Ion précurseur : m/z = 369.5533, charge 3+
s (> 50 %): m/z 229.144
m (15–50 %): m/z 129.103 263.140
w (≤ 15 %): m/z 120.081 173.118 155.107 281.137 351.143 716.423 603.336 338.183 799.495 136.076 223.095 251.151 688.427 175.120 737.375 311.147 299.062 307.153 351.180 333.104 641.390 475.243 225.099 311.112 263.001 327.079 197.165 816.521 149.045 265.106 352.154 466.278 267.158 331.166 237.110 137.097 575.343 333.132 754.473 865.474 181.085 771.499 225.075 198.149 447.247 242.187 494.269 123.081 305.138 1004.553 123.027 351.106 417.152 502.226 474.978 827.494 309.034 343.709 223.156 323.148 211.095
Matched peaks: 263.140 (y2), 737.375 (y6), 865.474 (y7), 242.187 (b2), 827.494 (b7-NH3), 120.081 (F immonium)
Likeliest peptide: KLKSHLHPF, fairly high, 90%
Calculated monoisotopic mass: 1105.6396 Da | Error: -1.4 ppm | From protein: Extracellular sulfatase Sulf-1 (SULF1, Q8IWU6) | Residues: 694-702 | Species: Homo sapiens | Order taken from the database: K1-L2, S4-H7, P8-F9

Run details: Taxon: Homo sapiens. Sample details: material: lung tumor tissue; clinical group: non-small cell lung carcinoma; extract: MHC class I immunoprecipitation (W6/32), eluted peptides. Prep note: protease digestion skipped. Spectrometer: orbitrap.